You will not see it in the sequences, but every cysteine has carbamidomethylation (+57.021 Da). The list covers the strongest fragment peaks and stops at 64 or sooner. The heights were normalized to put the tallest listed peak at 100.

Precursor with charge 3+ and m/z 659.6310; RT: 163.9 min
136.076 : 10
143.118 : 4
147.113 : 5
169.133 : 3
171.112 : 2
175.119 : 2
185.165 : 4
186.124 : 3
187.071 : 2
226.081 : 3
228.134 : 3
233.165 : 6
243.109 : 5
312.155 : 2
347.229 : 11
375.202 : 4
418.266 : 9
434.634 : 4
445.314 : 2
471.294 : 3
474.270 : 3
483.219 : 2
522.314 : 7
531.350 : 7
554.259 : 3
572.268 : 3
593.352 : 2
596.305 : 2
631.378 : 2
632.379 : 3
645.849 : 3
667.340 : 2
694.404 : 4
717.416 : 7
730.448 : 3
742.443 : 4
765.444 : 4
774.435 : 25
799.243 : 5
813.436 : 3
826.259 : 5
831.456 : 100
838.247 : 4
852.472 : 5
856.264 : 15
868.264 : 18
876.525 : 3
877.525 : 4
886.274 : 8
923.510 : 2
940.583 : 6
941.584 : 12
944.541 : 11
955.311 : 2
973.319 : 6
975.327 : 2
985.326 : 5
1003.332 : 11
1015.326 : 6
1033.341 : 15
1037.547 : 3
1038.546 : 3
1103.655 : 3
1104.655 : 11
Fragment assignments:
internal-AV-CO 143.118
y1 147.113
internal-AV 171.112
internal-GE 187.071
internal-IGG 228.134
y3 347.229
internal-FIGG 375.202
y4 418.266
y5 531.350
y7 717.416
y8 774.435
b9 799.243
y9 831.456
b10-H2O 868.264
b10 886.274
y10 944.541
b11-H2O 1015.326
b11 1033.341
Suggested sequence: AAVSADSSGSFIGGGELASLK with an iron(III) ion in place of three protons (+52.911 Da) (unlocalised)
Match probability: 90%
Measured neutral mass: 1975.871 Da

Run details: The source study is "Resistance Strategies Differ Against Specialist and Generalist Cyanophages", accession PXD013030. Sample conditions: organism: Synechococcus; treatment: cyanophage infection. Proteins were digested with trypsin. The peptide ions were fragmented by HCD; the mass spectrometer was Q Exactive.